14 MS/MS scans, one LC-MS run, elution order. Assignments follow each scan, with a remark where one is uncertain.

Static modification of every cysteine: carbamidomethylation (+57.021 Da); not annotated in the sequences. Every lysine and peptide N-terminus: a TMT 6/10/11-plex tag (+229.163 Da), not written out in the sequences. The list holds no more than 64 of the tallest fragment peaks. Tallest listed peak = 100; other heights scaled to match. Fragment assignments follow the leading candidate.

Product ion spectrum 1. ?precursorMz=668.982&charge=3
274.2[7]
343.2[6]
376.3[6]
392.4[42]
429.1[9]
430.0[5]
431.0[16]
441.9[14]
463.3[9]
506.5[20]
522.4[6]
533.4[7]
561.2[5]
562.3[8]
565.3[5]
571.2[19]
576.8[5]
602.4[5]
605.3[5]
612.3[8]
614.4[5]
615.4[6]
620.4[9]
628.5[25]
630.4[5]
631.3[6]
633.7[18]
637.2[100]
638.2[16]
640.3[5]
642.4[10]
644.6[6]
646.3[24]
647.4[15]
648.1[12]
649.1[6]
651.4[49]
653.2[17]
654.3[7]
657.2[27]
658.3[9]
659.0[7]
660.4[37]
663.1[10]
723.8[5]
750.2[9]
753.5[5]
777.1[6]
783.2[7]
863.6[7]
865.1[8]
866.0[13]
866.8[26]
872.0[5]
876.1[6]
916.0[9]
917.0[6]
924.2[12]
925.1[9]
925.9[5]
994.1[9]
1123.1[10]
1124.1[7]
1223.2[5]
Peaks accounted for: b5^2+ at 392.4; b6^2+ at 441.9; b7^2+ at 506.5; y10^2+ at 562.3; b8^2+ at 571.2; b9^2+ at 628.5; b4 at 646.3; b10^2+ at 657.2; precursor-18^3+ at 663.1; y7 at 750.2; b5 at 783.2; y8 at 865.1; b15^2+ at 916.0; y9 at 994.1; y10 at 1123.1; y10 iso1 at 1124.1
Proposed sequence: DSTIHVEEN[+0.9840]GQSSESR
Match probability: 95%
Modifications: deamidation on N9 | Intensity explained: 31% | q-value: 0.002 | Measured neutral mass: 2003.924 Da

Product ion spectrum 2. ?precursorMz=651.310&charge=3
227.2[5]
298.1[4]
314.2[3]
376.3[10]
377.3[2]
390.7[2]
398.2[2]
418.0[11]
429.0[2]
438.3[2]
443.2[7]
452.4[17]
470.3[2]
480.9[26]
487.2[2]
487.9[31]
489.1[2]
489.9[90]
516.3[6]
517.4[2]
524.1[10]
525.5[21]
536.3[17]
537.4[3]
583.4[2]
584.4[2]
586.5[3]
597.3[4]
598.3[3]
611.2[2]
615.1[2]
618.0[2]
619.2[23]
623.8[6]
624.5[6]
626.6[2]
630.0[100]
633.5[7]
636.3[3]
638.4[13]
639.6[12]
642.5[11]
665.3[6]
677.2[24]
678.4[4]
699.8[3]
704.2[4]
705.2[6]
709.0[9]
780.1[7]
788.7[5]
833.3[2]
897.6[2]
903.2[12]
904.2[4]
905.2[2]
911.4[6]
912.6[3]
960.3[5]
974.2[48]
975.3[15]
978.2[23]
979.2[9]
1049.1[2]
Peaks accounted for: y1 at 376.3; y1 iso1 at 377.3; b6^2+ at 452.4; b7^2+ at 487.9; y6^2+ at 489.9; y7^2+ at 525.5; b8^2+ or y2 at 536.3; y9^2+ at 638.4; y3 at 665.3; b4 at 677.2; b4 iso1 at 678.4; b11^2+ or y10-18^2+ at 709.0; y4 at 780.1; b6 at 903.2; b6 iso1 at 904.2; b7 at 974.2; b7 iso1 at 975.3; y6 at 978.2; y6 iso1 at 979.2
Proposed sequence: EGTCPEAPTDECK
Match probability: 99%
Modifications: only the fixed ones | Intensity explained: 53% | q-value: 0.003 | Measured neutral mass: 1950.908 Da

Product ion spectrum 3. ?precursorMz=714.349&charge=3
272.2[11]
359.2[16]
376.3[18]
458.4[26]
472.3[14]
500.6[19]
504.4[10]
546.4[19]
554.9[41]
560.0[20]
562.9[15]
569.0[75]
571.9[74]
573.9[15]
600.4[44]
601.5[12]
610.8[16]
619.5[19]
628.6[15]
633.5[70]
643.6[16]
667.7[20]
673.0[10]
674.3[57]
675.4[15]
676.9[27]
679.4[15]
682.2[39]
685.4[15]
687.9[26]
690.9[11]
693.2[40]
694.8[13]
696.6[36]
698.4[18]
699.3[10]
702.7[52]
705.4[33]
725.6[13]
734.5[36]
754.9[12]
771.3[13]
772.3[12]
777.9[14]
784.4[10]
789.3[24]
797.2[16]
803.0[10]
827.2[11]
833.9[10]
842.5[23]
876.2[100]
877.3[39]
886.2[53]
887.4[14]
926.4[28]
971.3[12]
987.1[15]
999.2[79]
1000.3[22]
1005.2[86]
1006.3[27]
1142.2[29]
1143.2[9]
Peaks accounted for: y2 at 272.2; b1 at 359.2; b2 at 472.3; b8^2+ at 569.0; y10^2+ at 571.9; b3 at 600.4; b3 iso1 at 601.5; y11^2+ at 628.6; b9^2+ at 633.5; b10-18^2+ at 667.7; y6 at 674.3; y6 iso1 at 675.4; y12^2+ at 685.4; b11^2+ at 734.5; y14^2+ at 771.3; b12^2+ at 777.9; y7 at 789.3; b13^2+ at 842.5; y8 at 876.2; y8 iso1 at 877.3; b6 or b14^2+ at 886.2; b15-18^2+ at 926.4; b7 at 999.2; b7 iso1 at 1000.3; y9 at 1005.2; y9 iso1 at 1006.3; y10 at 1142.2; y10 iso1 at 1143.2
Proposed sequence: EIQN[+0.9840]GNLHESDSESVPR
Match probability: 90%
Next best: EIQNGN[+0.9840]LHESDSESVPR, probability 5%
Localization is not certain.
Modifications: deamidation on N4 | Intensity explained: 59% | Measured neutral mass: 2140.025 Da

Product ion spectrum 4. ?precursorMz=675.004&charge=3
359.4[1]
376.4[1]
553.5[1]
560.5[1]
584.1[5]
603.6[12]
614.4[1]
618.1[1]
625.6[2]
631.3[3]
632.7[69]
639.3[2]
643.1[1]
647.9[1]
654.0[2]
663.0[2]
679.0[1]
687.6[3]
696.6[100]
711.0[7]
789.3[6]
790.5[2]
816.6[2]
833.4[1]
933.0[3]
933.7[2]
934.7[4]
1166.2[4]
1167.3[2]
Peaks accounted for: y9^2+ at 584.1; y4 at 603.6; b4 at 632.7; y11-18^2+ at 687.6; y11^2+ at 696.6; b11^2+ at 711.0
Proposed sequence: EASDPQPEEADGGLK with a sodium ion in place of a proton (+21.982 Da) (unlocalised)
Match probability: 90%
Measured neutral mass: 2021.990 Da

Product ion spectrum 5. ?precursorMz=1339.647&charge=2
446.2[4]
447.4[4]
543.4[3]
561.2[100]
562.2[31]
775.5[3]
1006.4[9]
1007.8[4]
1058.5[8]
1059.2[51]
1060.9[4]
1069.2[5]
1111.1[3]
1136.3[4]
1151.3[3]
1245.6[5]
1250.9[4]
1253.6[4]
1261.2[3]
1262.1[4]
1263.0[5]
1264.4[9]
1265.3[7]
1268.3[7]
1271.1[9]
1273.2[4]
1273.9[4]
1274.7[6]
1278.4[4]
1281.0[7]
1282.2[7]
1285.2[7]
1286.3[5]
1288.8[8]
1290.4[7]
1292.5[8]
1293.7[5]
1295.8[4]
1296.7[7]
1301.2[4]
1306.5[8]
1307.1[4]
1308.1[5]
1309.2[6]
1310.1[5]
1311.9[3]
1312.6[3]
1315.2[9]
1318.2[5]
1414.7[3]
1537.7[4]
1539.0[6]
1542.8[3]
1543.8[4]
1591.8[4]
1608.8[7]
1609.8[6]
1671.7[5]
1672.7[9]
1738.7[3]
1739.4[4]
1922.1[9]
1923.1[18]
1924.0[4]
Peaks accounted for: b2 at 446.2; b3 at 561.2; b3 iso1 at 562.2; y6 at 775.5; y9 at 1006.4; y20^2+ at 1059.2; y11 at 1264.4; y11 iso1 at 1265.3; y14 at 1537.7; b13 at 1542.8; y15-17 at 1591.8; y15 at 1608.8; y15 iso1 at 1609.8; b14 at 1671.7; y18 at 1923.1; y18 iso1 at 1924.0
Proposed sequence: SEDPPGQEAGSEEEGSSASGLAK with an M+1 precursor
Match probability: 90%
Modifications: only the fixed ones | Intensity explained: 51% | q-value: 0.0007 | Measured neutral mass: 2677.279 Da (M+1 peak)

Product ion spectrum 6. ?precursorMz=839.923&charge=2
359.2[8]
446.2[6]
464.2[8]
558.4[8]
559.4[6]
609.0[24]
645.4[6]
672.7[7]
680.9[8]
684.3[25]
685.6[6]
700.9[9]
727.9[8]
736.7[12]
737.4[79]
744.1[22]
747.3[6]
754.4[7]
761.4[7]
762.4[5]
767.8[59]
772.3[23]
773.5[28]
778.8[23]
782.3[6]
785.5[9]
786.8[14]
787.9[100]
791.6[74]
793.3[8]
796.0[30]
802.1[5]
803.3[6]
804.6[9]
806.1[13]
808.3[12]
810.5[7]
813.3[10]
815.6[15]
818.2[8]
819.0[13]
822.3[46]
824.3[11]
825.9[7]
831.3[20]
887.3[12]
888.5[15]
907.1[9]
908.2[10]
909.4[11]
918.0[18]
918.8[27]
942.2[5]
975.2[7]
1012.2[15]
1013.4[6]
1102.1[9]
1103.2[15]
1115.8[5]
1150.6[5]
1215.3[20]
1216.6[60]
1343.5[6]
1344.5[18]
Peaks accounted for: b1 at 359.2; y4-18 at 446.2; y4 at 464.2; b3 at 558.4; b5-18 at 754.4; b5 at 772.3; b6 at 887.3; b10 at 1343.5
Proposed sequence: EAQTLDSQIQETS
Match probability: 50%
Next best: other, probability 50%
Measured neutral mass: 1677.831 Da

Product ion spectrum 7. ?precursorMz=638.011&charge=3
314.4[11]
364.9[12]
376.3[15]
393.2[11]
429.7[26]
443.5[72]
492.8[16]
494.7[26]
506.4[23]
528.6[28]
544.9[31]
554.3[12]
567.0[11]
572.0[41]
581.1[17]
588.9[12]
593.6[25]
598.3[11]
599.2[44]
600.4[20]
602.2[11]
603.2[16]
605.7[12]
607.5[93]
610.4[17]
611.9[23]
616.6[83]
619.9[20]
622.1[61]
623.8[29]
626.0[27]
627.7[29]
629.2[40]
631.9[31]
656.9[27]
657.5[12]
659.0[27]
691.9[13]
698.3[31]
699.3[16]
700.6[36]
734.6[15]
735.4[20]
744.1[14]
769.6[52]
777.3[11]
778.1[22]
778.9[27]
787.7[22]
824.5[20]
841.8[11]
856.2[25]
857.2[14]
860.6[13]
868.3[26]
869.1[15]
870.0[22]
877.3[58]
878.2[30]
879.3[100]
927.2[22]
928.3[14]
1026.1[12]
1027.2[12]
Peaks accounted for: b3^2+ at 314.4; b5^2+ or a2 at 443.5; b6^2+ at 492.8; b7^2+ at 528.6; b8^2+ at 572.0; y5 at 599.2; y5 iso1 at 600.4; b9^2+ at 607.5; b3-17 at 610.4; precursor-18^3+ at 631.9; b10^2+ at 656.9; y6 at 698.3; y6 iso1 at 699.3; b11^2+ at 700.6; b12^2+ at 744.1; y7 at 769.6; b13^2+ at 787.7
Proposed sequence: QIREEVASAVSSSYR with an M+1 precursor
Match probability: 99%
Modifications: only the fixed ones | Intensity explained: 34% | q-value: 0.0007 | Measured neutral mass: 1911.011 Da (M+1 peak)

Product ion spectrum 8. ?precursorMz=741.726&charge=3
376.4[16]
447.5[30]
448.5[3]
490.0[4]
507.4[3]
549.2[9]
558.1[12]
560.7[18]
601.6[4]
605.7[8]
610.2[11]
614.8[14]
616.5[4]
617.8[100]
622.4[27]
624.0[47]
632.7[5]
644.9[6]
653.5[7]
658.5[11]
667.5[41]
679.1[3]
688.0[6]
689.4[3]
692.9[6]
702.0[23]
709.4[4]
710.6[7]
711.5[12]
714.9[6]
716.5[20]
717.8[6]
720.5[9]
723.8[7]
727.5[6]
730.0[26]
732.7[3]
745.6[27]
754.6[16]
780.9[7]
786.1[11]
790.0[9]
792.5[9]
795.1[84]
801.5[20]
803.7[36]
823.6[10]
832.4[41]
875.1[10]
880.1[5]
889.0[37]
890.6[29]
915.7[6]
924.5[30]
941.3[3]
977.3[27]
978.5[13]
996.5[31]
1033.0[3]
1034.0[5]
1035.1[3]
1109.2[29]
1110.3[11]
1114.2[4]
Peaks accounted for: y1 at 376.4; y2 at 447.5; y2 iso1 at 448.5; b2 at 507.4; y9^2+ at 558.1; y3 at 560.7; y10^2+ or b9-18^2+ at 614.8; b3 at 622.4; b9^2+ at 624.0; b10-18^2+ at 658.5; b10^2+ at 667.5; y11^2+ at 679.1; b11-18^2+ at 702.0; y5 at 716.5; y12-18^2+ at 720.5; b12-18^2+ at 745.6; b12^2+ at 754.6; b13-18^2+ at 795.1; y14^2+ at 801.5; y6 at 803.7; b14-18^2+ at 823.6; b14^2+ at 832.4; b15^2+ at 889.0; y7 at 890.6; b16^2+ at 924.5; b7 at 996.5
Proposed sequence: YNN[+0.9840]GSTELHSSSVGLAK
Match probability: 95%
Modifications: deamidation on N3 | Intensity explained: 61% | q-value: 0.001 | Measured neutral mass: 2222.156 Da

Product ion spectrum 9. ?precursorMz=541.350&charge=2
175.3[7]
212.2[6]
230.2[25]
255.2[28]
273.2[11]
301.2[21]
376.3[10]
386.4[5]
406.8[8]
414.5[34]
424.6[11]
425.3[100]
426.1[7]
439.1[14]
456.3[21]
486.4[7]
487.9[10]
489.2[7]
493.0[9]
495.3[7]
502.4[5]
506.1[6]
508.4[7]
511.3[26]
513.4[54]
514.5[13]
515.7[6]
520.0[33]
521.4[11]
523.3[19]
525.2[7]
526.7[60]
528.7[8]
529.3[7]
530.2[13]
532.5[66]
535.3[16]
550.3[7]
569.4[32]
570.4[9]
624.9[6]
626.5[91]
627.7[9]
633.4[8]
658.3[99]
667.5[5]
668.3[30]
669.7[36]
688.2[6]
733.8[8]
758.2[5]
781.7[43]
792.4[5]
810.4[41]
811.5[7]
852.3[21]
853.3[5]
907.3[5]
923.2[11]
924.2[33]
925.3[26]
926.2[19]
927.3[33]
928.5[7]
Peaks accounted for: y1 at 175.3; y2-17 at 255.2; a1 at 273.2; b1 at 301.2; a2 at 386.4; y4 at 456.3; b3-18 at 495.3; b3 at 513.4; b3 iso1 at 514.5; precursor-18^2+ at 532.5; y5 at 569.4; y5 iso1 at 570.4; b4 at 626.5; y6 at 668.3; y7 at 781.7
Proposed sequence: ALVLPSPR
Match probability: 99%
Modifications: only the fixed ones | Intensity explained: 33% | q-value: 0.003 | Measured neutral mass: 1080.685 Da

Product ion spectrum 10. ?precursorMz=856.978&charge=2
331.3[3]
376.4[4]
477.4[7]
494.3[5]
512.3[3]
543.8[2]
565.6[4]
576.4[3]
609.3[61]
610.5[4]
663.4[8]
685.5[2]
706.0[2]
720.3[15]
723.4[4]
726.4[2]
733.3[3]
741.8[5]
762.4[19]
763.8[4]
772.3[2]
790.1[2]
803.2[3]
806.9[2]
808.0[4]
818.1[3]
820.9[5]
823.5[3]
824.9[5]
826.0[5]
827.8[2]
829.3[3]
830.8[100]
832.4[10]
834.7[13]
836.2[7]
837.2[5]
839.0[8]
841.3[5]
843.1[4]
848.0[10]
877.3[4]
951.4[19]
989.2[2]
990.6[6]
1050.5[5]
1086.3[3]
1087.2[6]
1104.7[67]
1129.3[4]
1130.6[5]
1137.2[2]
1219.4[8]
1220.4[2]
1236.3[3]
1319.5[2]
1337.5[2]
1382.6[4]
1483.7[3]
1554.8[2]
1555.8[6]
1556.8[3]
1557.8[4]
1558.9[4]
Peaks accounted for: b1 at 331.3; y1 at 376.4; y2 at 477.4; b2 at 494.3; y3 at 576.4; b3 at 609.3; y4 at 663.4; b4 at 723.4; y5 at 762.4; precursor-18^2+ at 848.0; b6 at 951.4; y7 at 990.6; b7 at 1050.5; y8 at 1104.7
Proposed sequence: TYN[+0.9840]NLDVSVTK
Match probability: 95%
Modifications: deamidation on N3 | Intensity explained: 42% | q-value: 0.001 | Measured neutral mass: 1711.941 Da

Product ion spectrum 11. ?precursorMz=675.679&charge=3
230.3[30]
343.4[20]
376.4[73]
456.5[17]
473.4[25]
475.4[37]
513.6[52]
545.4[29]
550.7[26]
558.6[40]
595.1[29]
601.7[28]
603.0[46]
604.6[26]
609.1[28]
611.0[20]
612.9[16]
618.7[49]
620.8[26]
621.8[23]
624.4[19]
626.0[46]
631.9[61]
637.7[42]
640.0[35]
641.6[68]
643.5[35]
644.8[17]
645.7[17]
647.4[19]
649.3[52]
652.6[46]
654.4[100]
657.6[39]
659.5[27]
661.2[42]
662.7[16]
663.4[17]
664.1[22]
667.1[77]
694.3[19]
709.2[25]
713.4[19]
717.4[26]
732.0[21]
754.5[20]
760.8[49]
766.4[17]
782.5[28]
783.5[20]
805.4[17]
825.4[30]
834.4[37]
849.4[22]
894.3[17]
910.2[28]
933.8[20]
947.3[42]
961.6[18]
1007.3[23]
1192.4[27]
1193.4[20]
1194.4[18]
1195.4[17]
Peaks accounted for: y1 at 376.4; y2 at 513.6; y7^2+ at 558.6; y3 at 641.6; y4 at 754.5; b12^2+ at 825.4; y12^2+ at 834.4
Proposed sequence: EMGFTN[+0.9840]MTEIQHK
Match probability: 95%
Modifications: deamidation on N6 | Intensity explained: 16% | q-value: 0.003 | Measured neutral mass: 2024.015 Da

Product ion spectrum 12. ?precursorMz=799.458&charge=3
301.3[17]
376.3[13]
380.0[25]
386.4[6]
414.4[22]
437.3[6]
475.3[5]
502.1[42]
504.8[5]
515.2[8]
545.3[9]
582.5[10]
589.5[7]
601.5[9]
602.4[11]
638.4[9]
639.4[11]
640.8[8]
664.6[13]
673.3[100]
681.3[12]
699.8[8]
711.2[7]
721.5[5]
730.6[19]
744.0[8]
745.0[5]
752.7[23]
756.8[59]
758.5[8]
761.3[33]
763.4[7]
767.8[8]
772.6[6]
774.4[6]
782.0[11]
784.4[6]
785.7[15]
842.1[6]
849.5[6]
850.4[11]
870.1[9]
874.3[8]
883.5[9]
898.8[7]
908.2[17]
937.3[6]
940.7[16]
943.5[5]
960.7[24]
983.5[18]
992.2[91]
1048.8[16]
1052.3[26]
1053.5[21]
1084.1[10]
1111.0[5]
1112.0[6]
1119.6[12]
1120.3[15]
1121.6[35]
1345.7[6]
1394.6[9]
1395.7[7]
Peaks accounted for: b1 at 301.3; y1 at 376.3; y4^2+ at 380.0; a2 at 386.4; b2 at 414.4; y5^2+ at 437.3; y6^2+ at 502.1; b4 at 582.5; b10^2+ at 640.8; y9^2+ at 673.3; b5 at 681.3; y10-18^2+ at 721.5; y10^2+ at 730.6; y4 at 758.5; y12-18^2+ at 849.5; y13^2+ at 908.2; y14^2+ at 943.5; y15^2+ at 992.2; y16^2+ at 1048.8; b11 at 1394.6; b11 iso1 at 1395.7
Proposed sequence: ALPAVQQN[+0.9840]NLDEDLIRK
Match probability: 75%
Next best: ALPAVQQNN[+0.9840]LDEDLIRK, probability 20%
Localization is not certain.
Measured neutral mass: 2395.352 Da

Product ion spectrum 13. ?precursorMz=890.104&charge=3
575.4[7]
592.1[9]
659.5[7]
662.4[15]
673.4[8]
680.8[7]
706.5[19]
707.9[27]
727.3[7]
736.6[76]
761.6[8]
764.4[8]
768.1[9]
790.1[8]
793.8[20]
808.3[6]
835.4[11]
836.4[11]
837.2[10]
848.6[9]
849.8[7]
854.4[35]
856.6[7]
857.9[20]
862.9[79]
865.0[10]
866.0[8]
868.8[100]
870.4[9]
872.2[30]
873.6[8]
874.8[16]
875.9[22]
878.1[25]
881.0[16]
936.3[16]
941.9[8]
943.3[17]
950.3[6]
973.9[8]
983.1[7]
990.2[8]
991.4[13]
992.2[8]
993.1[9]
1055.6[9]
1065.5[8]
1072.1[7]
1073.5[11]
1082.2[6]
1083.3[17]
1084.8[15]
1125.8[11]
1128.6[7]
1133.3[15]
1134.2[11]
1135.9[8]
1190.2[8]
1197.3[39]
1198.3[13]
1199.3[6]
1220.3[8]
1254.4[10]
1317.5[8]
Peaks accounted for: y11^2+ at 659.5; b5 at 673.4; y6 at 706.5; y12^2+ at 707.9; y13-18^2+ at 727.3; y13^2+ at 736.6; y14^2+ or b13^2+ at 793.8; a6 at 808.3; y7 at 835.4; b14-18^2+ at 857.9; y8 at 936.3; y9 or y19^2+ at 1083.3; b19^2+ at 1125.8; b9 at 1197.3; b9 iso1 at 1198.3; b10 at 1254.4; y11 at 1317.5
Proposed sequence: GSEGLYM[+15.9949]VN[+0.9840]GPPHFTESTVFPR
Match probability: 98%
Modifications: oxidation on M7 and deamidation on N9 | Intensity explained: 32% | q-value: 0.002 | Measured neutral mass: 2667.290 Da

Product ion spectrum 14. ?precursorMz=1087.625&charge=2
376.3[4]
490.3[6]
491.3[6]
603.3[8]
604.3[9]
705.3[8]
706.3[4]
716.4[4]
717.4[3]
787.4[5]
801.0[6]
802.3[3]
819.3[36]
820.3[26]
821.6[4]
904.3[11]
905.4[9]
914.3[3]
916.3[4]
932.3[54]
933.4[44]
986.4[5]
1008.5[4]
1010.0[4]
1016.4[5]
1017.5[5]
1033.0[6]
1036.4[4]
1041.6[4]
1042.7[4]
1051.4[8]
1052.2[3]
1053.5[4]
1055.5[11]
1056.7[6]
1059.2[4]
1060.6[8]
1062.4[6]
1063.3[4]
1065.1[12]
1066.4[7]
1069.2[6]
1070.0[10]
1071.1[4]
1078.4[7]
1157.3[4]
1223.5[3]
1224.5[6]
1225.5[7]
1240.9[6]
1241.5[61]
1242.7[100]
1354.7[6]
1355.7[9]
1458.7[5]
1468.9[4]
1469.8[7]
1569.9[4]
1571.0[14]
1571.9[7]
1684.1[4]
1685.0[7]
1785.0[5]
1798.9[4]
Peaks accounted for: y1 at 376.3; y2 at 490.3; y3 at 603.3; b3 at 604.3; b4 at 705.3; b4 iso1 at 706.3; y4 at 716.4; y5 at 787.4; b5-17 at 802.3; b5 at 819.3; a6 at 904.3; b6-18 at 914.3; b6 at 932.3; b9-17 at 1241.5; y9 at 1242.7; y10 at 1355.7; b11 at 1458.7; y11 at 1469.8; y12 at 1571.0; y13 at 1684.1; b13 at 1685.0; y14 at 1785.0; b14 at 1798.9
Proposed sequence: CTLTNIPQTQ[+0.9840]ALLNK
Match probability: 65%
Next best: CTLTN[+0.9840]IPQTQALLNK, probability 10%; CTLTNIPQTQALLNK with an M+1 precursor, probability 10%
A deamidated peptide is hard to tell from a heavier isotope of the unmodified one.
Measured neutral mass: 2173.235 Da

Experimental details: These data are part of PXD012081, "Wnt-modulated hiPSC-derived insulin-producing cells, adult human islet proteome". The sample analysed here came from Homo sapiens. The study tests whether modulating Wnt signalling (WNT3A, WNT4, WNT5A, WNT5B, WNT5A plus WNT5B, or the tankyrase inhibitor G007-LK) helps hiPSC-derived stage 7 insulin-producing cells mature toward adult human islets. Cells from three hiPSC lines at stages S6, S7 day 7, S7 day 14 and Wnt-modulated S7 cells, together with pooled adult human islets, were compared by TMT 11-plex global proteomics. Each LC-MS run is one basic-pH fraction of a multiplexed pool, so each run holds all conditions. The sample: run type: fraction series; material: hiPSC-derived pancreatic endocrine cells and adult pancreatic islets (mixed in TMT pool); extract: basic pH reversed-phase peptide fraction. The sample was digested using trypsin. The fragmentation method was CID, and the measurements were made on Orbitrap Fusion. Expect fragment mass errors of up to 0.5 m/z.